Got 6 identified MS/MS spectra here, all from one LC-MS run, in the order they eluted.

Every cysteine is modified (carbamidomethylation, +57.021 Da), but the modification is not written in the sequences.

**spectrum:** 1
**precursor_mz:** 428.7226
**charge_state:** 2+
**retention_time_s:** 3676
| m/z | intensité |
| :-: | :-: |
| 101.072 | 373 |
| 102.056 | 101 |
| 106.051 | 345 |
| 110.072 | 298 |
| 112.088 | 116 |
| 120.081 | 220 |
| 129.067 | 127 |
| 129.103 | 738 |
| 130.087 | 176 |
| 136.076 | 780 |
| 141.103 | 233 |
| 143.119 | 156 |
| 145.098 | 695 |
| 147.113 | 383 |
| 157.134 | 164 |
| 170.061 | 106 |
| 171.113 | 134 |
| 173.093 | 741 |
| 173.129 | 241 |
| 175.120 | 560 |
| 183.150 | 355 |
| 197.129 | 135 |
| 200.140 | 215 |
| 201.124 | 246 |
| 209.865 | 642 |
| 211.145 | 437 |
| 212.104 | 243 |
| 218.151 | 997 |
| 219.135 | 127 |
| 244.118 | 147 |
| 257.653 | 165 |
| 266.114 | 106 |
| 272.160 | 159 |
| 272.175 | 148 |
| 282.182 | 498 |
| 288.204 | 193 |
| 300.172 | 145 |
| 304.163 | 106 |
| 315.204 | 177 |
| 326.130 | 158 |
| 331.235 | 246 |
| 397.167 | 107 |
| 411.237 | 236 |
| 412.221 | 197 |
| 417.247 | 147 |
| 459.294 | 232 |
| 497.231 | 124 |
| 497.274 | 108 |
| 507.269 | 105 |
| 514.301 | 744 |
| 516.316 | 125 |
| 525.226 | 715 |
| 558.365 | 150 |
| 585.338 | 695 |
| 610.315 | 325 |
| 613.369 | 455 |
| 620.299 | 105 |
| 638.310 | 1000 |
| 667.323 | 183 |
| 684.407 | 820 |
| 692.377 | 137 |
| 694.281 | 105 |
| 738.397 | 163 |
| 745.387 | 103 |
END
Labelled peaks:
| m/z | ion |
|---|---|
| 106.051 | y1 |
| 110.072 | imm(H) |
| 201.124 | y2-H2O |
| 219.135 | y2 |
| 326.130 | b3 |
| 397.167 | b4 |
| 497.231 | a6 |
| 525.226 | b6 |
| 610.315 | a7 |
| 620.299 | b7-H2O |
| 638.310 | b7 |
Leading candidate: MGHAGAIIS
Estimated probability: 0.99
PTMs: none | Explained intensity: 18% | Bonds covered: 5 of 8

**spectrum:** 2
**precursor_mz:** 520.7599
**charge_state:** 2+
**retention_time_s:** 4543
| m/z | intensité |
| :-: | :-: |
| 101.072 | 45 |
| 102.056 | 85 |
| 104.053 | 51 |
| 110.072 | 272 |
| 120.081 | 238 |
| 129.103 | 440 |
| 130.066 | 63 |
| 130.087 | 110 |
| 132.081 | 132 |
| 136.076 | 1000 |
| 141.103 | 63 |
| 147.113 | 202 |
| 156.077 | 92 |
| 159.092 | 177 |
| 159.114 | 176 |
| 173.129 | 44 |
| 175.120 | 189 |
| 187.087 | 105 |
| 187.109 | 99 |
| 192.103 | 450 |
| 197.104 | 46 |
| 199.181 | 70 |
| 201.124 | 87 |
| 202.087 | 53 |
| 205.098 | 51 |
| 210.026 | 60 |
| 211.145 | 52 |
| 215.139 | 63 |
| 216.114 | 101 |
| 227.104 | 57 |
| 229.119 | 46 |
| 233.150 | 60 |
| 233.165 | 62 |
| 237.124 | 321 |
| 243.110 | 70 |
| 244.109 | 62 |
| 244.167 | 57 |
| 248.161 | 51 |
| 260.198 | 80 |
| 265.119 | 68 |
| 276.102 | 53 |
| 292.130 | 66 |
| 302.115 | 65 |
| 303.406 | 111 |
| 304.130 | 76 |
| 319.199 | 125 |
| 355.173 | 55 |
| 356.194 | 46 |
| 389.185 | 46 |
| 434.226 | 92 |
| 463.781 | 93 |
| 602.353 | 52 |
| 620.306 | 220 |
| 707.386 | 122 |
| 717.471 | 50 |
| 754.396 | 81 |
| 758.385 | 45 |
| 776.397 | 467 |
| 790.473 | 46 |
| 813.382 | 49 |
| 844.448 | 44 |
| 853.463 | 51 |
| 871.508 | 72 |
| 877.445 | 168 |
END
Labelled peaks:
| m/z | ion |
|---|---|
| 129.103 | y1-H2O |
| 130.087 | y1-NH3 |
| 136.076 | imm(Y) |
| 147.113 | y1 |
| 159.092 | imm(W) |
| 237.124 | a2 |
| 248.161 | y2 |
| 265.119 | b2 |
| 304.130 | b3-H2O |
| 319.199 | y3 |
| 434.226 | y4 |
| 620.306 | y5 |
| 758.385 | y7-H2O |
| 776.397 | y7 |
| 877.445 | y8 |
Leading candidate: YTGVWDATK
Estimated probability: 0.99
PTMs: none | Explained intensity: 45% | Bonds covered: 7 of 8

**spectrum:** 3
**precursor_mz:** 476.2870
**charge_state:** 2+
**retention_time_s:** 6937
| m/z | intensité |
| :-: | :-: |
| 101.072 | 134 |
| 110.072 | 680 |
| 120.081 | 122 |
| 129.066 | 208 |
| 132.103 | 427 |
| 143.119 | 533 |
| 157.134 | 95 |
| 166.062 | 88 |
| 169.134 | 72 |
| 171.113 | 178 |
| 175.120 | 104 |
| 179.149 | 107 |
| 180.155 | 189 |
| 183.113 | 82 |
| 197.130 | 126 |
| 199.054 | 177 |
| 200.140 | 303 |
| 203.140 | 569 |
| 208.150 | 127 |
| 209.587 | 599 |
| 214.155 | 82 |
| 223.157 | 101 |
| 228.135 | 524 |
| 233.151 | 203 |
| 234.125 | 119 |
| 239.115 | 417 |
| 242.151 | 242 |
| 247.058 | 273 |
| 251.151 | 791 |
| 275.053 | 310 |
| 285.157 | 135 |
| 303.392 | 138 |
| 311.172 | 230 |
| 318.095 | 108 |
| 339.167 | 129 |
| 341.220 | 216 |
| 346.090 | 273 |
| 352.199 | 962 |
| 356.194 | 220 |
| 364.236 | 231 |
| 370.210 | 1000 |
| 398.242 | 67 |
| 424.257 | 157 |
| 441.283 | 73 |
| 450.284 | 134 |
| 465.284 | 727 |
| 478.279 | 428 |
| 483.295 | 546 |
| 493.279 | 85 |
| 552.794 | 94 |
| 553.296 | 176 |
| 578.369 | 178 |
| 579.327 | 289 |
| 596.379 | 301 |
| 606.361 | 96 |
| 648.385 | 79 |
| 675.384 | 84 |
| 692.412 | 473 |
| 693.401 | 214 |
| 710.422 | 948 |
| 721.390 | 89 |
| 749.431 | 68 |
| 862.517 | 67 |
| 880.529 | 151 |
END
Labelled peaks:
| m/z | ion |
|---|---|
| 101.072 | a2 |
| 110.072 | imm(H) |
| 129.066 | b2 |
| 132.103 | y1 |
| 143.119 | internal GI-CO |
| 171.113 | internal GI |
| 200.140 | internal IN-CO |
| 214.155 | a3 |
| 223.157 | internal LH-CO |
| 228.135 | internal IN |
| 233.151 | y2 |
| 239.115 | internal HT |
| 242.151 | b3 |
| 251.151 | internal LH |
| 285.157 | internal GIN |
| 339.167 | b4-NH3 |
| 341.220 | internal INI |
| 352.199 | y3-H2O |
| 356.194 | b4 |
| 364.236 | internal ILH |
| 370.210 | y3 |
| 398.242 | internal GINI |
| 465.284 | y4-H2O |
| 478.279 | internal NILH |
| 483.295 | y4 |
| 578.369 | y5-H2O |
| 596.379 | y5 |
| 692.412 | y6-H2O |
| 693.401 | y6-NH3 |
| 710.422 | y6 |
| 862.517 | y8-H2O |
| 880.529 | y8 |
Leading candidate: AGINILHTL
Estimated probability: 0.99
PTMs: none | Explained intensity: 69% | Bonds covered: 8 of 8

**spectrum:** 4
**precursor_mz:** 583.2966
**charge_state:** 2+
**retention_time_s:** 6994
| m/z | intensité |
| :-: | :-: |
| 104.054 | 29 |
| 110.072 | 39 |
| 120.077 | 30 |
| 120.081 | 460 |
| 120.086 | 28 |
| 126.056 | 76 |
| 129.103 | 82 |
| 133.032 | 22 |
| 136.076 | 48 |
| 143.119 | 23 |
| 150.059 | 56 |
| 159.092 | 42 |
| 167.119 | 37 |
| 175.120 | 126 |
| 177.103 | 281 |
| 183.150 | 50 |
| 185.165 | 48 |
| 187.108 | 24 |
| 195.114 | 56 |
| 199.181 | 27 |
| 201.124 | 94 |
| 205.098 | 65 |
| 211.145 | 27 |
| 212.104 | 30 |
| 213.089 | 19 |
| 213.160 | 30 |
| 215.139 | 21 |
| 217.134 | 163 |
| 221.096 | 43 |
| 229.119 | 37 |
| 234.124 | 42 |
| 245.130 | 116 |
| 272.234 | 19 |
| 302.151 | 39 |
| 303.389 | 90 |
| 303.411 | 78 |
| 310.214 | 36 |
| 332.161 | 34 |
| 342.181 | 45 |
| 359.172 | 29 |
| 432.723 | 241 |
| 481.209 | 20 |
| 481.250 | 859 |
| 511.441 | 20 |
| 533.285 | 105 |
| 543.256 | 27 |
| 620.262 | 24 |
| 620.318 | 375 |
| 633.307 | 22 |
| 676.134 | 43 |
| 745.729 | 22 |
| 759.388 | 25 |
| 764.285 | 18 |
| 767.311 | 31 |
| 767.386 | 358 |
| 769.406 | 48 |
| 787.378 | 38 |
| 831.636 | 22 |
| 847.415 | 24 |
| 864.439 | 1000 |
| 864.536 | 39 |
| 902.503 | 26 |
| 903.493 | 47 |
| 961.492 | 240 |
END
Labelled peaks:
| m/z | ion |
|---|---|
| 120.081 | imm(F) |
| 167.119 | internal PP-CO |
| 175.120 | y1 |
| 177.103 | a2 |
| 195.114 | internal PP |
| 205.098 | b2 |
| 212.104 | internal GGP |
| 217.134 | internal FP-CO |
| 245.130 | internal FP |
| 302.151 | b3 |
| 332.161 | internal PFS |
| 342.181 | internal FPP |
| 359.172 | internal GGPF |
| 432.723 | y8^2+ |
| 481.250 | y9^2+ |
| 533.285 | y5 |
| 543.256 | internal PPFSGG |
| 620.318 | y6 |
| 633.307 | b6 |
| 767.386 | y7 |
| 847.415 | y8-NH3 |
| 864.439 | y8 |
| 961.492 | y9 |
Leading candidate: GFPPFSGGPFR
Estimated probability: 0.99
PTMs: none | Explained intensity: 75% | Bonds covered: 6 of 10 | Protein match: Trifunctional enzyme subunit alpha, mitochondrial (Mtpalpha, Q9V397) | Location: 722-732

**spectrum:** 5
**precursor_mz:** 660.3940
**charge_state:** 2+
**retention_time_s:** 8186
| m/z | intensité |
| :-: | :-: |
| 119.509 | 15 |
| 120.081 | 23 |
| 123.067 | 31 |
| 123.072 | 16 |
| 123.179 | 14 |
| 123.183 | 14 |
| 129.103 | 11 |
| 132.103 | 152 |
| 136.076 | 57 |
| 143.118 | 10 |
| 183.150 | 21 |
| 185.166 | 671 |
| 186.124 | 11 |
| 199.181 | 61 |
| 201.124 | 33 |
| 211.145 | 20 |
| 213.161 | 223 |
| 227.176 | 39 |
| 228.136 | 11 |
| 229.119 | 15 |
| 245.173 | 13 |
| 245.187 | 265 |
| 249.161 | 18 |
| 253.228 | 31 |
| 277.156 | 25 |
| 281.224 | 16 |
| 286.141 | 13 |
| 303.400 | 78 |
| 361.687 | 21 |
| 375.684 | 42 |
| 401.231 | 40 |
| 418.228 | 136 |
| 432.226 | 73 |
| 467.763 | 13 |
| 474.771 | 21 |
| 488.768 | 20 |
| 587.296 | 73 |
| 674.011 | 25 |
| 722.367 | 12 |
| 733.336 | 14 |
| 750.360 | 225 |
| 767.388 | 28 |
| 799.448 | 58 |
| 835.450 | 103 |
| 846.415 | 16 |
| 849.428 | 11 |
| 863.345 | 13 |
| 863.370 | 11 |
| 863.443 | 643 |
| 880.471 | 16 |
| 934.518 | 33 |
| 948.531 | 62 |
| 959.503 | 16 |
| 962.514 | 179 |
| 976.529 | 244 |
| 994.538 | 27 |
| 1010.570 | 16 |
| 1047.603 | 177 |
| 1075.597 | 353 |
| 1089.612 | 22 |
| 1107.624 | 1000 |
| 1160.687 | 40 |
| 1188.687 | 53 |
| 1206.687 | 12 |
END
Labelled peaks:
| m/z | ion |
|---|---|
| 120.081 | imm(F) |
| 132.103 | y1 |
| 136.076 | imm(Y) |
| 185.166 | a2 |
| 213.161 | b2 |
| 227.176 | y2-H2O |
| 245.187 | y2 |
| 249.161 | internal YL-CO |
| 277.156 | internal YL |
| 401.231 | internal PFR |
| 587.296 | internal PFRGE |
| 750.360 | internal PFRGEY |
| 799.448 | b7 |
| 934.518 | a8 |
| 962.514 | b8 |
| 1010.570 | y8 |
| 1047.603 | a9 |
| 1075.597 | b9 |
| 1089.612 | y9-H2O |
| 1107.624 | y9 |
| 1160.687 | a10 |
| 1188.687 | b10 |
| 1206.687 | y10 |
Leading candidate: IVPFRGEYLLL
Estimated probability: 0.99
PTMs: none | Explained intensity: 65% | Bonds covered: 7 of 10 | Protein match: L-2-hydroxyglutarate dehydrogenase, mitochondrial (L2HGDH, Q9VJ28) | Location: 266-276

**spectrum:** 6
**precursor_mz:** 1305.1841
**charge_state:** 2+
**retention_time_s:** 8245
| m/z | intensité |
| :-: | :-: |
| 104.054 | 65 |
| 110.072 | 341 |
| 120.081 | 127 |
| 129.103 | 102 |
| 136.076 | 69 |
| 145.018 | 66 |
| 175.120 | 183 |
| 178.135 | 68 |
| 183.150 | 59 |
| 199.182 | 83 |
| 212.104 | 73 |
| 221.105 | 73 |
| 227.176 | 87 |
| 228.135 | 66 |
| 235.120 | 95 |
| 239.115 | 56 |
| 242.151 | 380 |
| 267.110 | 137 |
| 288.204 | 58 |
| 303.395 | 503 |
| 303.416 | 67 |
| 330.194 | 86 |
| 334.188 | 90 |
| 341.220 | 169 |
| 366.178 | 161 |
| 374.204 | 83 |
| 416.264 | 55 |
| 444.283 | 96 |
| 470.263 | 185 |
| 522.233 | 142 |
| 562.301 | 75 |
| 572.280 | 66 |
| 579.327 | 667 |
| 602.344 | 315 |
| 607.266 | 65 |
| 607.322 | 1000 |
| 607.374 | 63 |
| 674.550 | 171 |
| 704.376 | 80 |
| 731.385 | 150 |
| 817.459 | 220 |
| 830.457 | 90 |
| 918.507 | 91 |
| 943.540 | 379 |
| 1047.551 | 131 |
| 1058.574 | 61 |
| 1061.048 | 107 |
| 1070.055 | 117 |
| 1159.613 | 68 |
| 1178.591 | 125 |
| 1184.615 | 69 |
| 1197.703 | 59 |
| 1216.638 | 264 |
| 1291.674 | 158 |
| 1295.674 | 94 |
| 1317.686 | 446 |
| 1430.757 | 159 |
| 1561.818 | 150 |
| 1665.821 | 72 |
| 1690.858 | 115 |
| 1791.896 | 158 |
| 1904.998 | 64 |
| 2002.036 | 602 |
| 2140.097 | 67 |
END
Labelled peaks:
| m/z | ion |
|---|---|
| 104.054 | imm(M) |
| 110.072 | imm(H) |
| 175.120 | y1 |
| 228.135 | internal QV |
| 235.120 | internal HP |
| 239.115 | internal EH-CO |
| 242.151 | b2 |
| 267.110 | internal EH |
| 288.204 | y2 |
| 341.220 | b3 |
| 366.178 | internal VEH |
| 416.264 | y3 |
| 470.263 | b4 |
| 572.280 | internal PITEM |
| 579.327 | a5 |
| 602.344 | y4 |
| 607.322 | b5 |
| 704.376 | b6 |
| 731.385 | y5 |
| 817.459 | b7 |
| 830.457 | y6 |
| 918.507 | b8 |
| 943.540 | y7 |
| 1047.551 | b9 |
| 1058.574 | y8 |
| 1061.048 | y18-H2O^2+ |
| 1070.055 | y18^2+ |
| 1159.613 | y9 |
| 1178.591 | b10 |
| 1216.638 | y10 |
| 1291.674 | b11 |
| 1295.674 | parent-H2O^2+ |
| 1317.686 | y11 |
| 1430.757 | y12 |
| 1561.818 | y13 |
| 1665.821 | b15 |
| 1690.858 | y14 |
| 1791.896 | y15 |
| 1904.998 | y16 |
| 2002.036 | y17 |
Leading candidate: LQVEHPITEMITGTDLVEWQIR picked at isotope +1
Estimated probability: 0.99
PTMs: none | Explained intensity: 76% | Bonds covered: 20 of 21 | Protein match: GM14617p (Mccc1, Q9V9T5) | Location: 319-340

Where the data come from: Derived from Drosophila melanogaster. Cleavage enzyme: trypsin. Ion dissociation was performed by HCD.